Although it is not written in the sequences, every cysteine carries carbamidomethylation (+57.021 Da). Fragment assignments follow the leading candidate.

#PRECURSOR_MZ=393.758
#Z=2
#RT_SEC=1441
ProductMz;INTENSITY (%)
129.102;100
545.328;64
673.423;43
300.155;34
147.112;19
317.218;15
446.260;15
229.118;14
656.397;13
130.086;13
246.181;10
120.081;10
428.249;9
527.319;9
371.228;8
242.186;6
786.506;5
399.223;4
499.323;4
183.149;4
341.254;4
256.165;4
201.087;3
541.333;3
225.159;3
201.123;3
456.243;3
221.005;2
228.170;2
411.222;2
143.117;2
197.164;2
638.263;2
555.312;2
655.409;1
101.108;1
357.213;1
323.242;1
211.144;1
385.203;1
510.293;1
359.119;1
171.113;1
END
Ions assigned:
* 147.112 = y1 +K
* 246.181 = y2 +V
* 317.218 = y3 +A
* 446.260 = y4 +E
* 545.328 = y5 +V
* 673.423 = y6 +K
* 242.186 = b2 +LK
* 341.254 = b3 +V
* 541.333 = b5 +EA
* 129.102 = y1-H2O
* 130.086 = y1-NH3
* 228.170 = y2-H2O
* 428.249 = y4-H2O
* 527.319 = y5-H2O
* 655.409 = y6-H2O
* 656.397 = y6-NH3
* 225.159 = b2-NH3
* 323.242 = b3-H2O
* 786.506 = precursor
* 143.117 = int(AV-CO)
* 171.113 = int(AV)
* 201.087 = int(EA)
* 201.123 = int(VE-CO)
* 229.118 = int(VE)
* 300.155 = int(VEA)
* 357.213 = int(KVE)
* 399.223 = int(VEAV)
* 101.108 = imm. K
Best match: LKVEAVK
Reliability: 0.99
Calculated monoisotopic mass: 785.5011 Da | Matched intensity: 90% | Bond coverage: 6 of 6 | Order taken from the database: none

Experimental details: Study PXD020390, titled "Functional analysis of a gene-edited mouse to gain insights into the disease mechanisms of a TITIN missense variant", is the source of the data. Sample: Mus musculus. Sample details: material: heart. Proteins were digested with trypsin. Acquisition instrument: Q Exactive.